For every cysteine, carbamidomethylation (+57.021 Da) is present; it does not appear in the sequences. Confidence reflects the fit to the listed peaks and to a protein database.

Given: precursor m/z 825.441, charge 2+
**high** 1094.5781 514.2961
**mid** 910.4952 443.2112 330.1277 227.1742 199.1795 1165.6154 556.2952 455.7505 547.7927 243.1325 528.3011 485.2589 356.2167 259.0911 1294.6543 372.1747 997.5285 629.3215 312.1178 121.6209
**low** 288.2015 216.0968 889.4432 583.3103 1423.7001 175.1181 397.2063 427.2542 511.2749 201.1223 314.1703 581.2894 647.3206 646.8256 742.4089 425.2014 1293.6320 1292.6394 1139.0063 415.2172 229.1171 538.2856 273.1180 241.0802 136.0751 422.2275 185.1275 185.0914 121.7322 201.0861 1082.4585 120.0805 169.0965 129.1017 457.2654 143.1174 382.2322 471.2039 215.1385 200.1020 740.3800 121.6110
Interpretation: no reliable match

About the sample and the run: For digestion, trypsin was used. Which instrument and fragmentation? Q Exactive and HCD.